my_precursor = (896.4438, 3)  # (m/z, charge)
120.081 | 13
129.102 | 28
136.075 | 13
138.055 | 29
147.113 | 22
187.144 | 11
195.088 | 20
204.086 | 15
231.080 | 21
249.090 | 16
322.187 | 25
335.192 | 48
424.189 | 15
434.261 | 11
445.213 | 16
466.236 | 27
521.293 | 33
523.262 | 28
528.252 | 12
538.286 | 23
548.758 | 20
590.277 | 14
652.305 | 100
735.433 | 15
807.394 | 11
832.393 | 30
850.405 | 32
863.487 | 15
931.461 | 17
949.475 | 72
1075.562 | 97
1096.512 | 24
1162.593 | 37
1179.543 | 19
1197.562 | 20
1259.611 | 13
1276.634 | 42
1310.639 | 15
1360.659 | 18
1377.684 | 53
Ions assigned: 147.113 (y1 +K) | 335.192 (y3 +ST) | 434.261 (y4 +V) | 521.293 (y5 +S) | 863.487 (y8 +QTL) | 1075.562 (y10 +PD) | 538.286 (y10++) | 1162.593 (y11 +S) | 1276.634 (y12 +N) | 1377.684 (y13 +T) | 195.088 (b2 +HG) | 424.189 (b4 +TQ) | 523.262 (b5 +V) | 652.305 (b6 +E) | 850.405 (b8 +PT) | 949.475 (b9 +V) | 1096.512 (b10 +M(ox)) | 548.758 (b10++) | 1197.562 (b11 +T) | 1310.639 (b12 +L) | 129.102 (y1-H2O) | 1259.611 (y12-NH3) | 1360.659 (y13-NH3) | 204.086 (b4-NH3++) | 832.393 (b8-H2O) | 931.461 (b9-H2O) | 466.236 (b9-H2O++) | 1179.543 (b11-H2O) | 590.277 (b11-H2O++) | 231.080 (internal-M(ox)T-H2O) | 249.090 (internal-M(ox)T) | 445.213 (internal-PTVM(ox))
Sequence: HGTQVEPTVM(ox)TLTNSPDQTLSVSTK
Estimated probability: 99%
Modifications: oxidation on M10; Chemical formula: C112H187N31O43S; Calculated mass: 2686.3120 Da; Precursor mass error: -0.9 ppm; Bonds covered: 17 of 24; Taxon: Dicentrarchus labrax; Precursor neutral mass: 2686.310 Da; Residues whose order the peaks leave open: H1-G2, T3-Q4, P7-T8, P16-D17, Q18-L20, S23-T24

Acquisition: The sample material stems from Dicentrarchus labrax. Sample details: material: blood serum. Peptides were produced with trypsin as the protease. The data come from Orbitrap Exploris 480.